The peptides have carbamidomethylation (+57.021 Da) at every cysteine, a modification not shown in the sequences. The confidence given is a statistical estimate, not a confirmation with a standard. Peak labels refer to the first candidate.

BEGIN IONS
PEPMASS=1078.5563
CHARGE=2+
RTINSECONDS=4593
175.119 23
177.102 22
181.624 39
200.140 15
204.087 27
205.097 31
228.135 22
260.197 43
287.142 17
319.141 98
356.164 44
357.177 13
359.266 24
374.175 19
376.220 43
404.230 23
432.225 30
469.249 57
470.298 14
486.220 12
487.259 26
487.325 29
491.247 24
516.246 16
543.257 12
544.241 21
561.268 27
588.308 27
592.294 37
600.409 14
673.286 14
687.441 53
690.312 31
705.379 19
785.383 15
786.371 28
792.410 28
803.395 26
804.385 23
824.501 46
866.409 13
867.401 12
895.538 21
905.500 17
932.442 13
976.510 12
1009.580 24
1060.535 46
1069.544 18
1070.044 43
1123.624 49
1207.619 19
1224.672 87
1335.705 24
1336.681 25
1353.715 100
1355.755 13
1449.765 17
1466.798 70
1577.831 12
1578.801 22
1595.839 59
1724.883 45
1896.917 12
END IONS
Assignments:
260.197 → y2 +LK
359.266 → y3 +V
487.325 → y4 +Q
600.409 → y5 +I
687.441 → y6 +S
824.501 → y7 +H
895.538 → y8 +A
1009.580 → y9 +N
1123.624 → y10 +N
1224.672 → y11 +T
1353.715 → y12 +E
1466.798 → y13 +L
1595.839 → y14 +E
1724.883 → y15 +E
976.510 → y17++ +NL
205.097 → b2 +GF
319.141 → b3 +N
432.225 → b4 +L
561.268 → b5 +E
690.312 → b6 +E
803.395 → b7 +L
932.442 → b8 +E
1896.917 → b17
470.298 → y4-NH3
1335.705 → y12-H2O
1336.681 → y12-NH3
1449.765 → y13-NH3
1577.831 → y14-H2O
1578.801 → y14-NH3
543.257 → b5-H2O
544.241 → b5-NH3
673.286 → b6-NH3
785.383 → b7-H2O
786.371 → b7-NH3
177.102 → a2
404.230 → a4
1069.544 → p-H2O++
1070.044 → p-NH3++
200.140 → NL-CO internal
228.135 → NL internal
357.177 → NLE internal
486.220 → NLEE internal
First choice: GFNLEELETNNAHSIQVLK
How sure: 0.99
Other possibilities: none
Modified residues: none | Molecular formula: C94H150N26O32 | Monoisotopic mass: 2155.0909 Da | Precursor mass error: +3.3 ppm | Share of listed intensity explained: 69% | Cleavages seen: 16 of 18 | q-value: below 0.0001 | Protein match: Guanine nucleotide-binding protein-like 3 (Gnl3, A0A9J7F2E1) | Species: Cricetulus griseus | Order not fixed by the main ion series: G1-F2, L18-K19

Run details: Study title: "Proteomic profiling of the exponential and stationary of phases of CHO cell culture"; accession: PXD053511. Material from Cricetulus griseus was analysed. The sample: strain: CHO-K1GS (non-antibody producing); material: cell pellet; medium: CD FortiCHO with 4 mM L-glutamine; treatment: cycloheximide before harvest; dose: 100 µg/ml for 5 min; time: 96 h (exponential phase). The digest was prepared with trypsin. Instrument: Orbitrap Eclipse; fragmentation: HCD.